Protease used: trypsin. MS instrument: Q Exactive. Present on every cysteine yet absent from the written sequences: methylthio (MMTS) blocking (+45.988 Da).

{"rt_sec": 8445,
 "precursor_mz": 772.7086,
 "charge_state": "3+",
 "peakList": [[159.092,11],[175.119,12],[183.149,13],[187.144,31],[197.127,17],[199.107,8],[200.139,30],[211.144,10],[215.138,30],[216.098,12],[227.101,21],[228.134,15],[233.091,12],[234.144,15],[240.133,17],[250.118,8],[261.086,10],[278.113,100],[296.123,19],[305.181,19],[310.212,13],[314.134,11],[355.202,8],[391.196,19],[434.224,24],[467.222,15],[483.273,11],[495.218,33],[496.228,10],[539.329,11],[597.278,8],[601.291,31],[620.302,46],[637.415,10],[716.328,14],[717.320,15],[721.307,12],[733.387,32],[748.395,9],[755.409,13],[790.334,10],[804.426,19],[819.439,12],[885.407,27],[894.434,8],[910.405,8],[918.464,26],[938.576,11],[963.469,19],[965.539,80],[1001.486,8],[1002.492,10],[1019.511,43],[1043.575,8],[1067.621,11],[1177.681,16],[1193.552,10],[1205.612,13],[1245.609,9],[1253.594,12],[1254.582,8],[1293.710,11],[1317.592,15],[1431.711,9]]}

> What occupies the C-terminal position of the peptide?
K (lysine).

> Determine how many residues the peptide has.
Its length is 22 residues.

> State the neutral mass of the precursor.
It is 2315.104 Da, since (m/z − 1.00728) × 3 gives that value.

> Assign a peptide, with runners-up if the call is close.
1. YNLPN(+0.98)GGPAPESVTNAIWEASK	fairly confident

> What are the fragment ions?
m/z 278.11: b2+
m/z 620.30: y5+
m/z 1019.51: y9+
m/z 495.22: int PN(+0.98)GGPA
m/z 733.39: y6+
m/z 200.14: int NL-CO
m/z 885.41: b9+
m/z 918.46: y8+
m/z 434.22: y4+
m/z 227.10: int PE
m/z 296.12: int PES-H2O
m/z 305.18: y3+
m/z 391.20: b3+
m/z 963.47: y19++
m/z 804.43: y7+
m/z 234.14: y2+
m/z 717.32: b7+
m/z 228.13: int NL
m/z 183.15: int LP-CO
m/z 1205.61: y11+
m/z 216.10: int TN
m/z 314.13: int PES
m/z 159.09: immonium W
m/z 1002.49: y9-NH3+
m/z 261.09: b2-NH3+
m/z 211.14: int LP
m/z 1431.71: y13+
m/z 250.12: a2+
m/z 199.11: int PE-CO

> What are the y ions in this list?
y2, y3, y4, y5, y6, y7, y8, y9, y11, y13 and y19.

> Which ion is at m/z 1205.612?
The peak at m/z 1205.612 is the ion y11+, which here means the last 11 residues (SVTNAIWEASK), charge 1+.

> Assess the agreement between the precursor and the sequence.
Error in ppm: -1.3 (calculated m/z 772.7096).

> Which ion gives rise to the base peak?
The annotation at m/z 278.113 is b2+, which stands for the first 2 residues (YN), charge 1+.